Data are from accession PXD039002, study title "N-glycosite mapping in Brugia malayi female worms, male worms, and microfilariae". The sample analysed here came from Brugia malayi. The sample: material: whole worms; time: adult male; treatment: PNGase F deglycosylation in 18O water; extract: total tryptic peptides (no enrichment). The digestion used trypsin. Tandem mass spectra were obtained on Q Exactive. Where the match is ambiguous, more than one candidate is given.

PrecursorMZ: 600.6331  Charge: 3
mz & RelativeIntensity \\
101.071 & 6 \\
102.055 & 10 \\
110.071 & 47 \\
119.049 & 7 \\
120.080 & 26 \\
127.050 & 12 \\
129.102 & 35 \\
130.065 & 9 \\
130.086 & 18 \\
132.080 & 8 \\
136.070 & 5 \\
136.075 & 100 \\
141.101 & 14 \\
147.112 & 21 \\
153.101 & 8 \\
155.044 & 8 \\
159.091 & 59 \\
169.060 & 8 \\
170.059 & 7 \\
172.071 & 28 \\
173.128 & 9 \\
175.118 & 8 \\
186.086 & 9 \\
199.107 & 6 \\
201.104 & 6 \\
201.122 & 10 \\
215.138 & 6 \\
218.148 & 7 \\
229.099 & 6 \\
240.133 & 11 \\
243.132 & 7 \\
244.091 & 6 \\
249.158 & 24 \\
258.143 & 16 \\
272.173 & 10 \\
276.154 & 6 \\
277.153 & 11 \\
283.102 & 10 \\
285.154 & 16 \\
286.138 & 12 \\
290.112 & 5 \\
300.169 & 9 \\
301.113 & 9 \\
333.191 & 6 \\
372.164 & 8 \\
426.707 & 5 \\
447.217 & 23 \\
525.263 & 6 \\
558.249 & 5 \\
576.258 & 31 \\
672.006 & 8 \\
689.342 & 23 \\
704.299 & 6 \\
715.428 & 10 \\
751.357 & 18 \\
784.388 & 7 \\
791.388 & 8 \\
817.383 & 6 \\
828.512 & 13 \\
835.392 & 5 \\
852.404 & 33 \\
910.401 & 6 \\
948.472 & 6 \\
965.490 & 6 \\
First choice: LWDGYSLLYIEGNEK 99%
Molecular formula: C84H122N18O26 | Monoisotopic mass: 1798.8778 Da | Error: -0.2 ppm | Matched intensity: 62% | Bonds covered: 8 of 14 | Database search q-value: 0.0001 | Neutral mass: 1798.877 Da | Residues the ladder does not order: L1-W2, D3-L7, G12-N13
Peaks accounted for: immonium Y at 136.08, immonium W at 159.09, y1-H2O at 129.10, y7 at 852.40, y5 at 576.26, int. GN at 172.07, int. LY-CO at 249.16, y6 at 689.34, y4 at 447.22, y1 at 147.11, y1-NH3 at 130.09, y2-H2O at 258.14, int. LY at 277.15, immonium E at 102.06, a2 at 272.17, int. SL at 201.12, int. EGN-H2O at 283.10, int. EGN at 301.11, b2 at 300.17, int. SL-CO at 173.13, int. IE at 243.13, b7-H2O at 817.38, b6-H2O at 704.30, y2 at 276.15, b8 at 948.47, y8 at 965.49, int. IE-CO at 215.14, int. NE at 244.09, b7 at 835.39, y7²⁺ at 426.71, y5-H2O at 558.25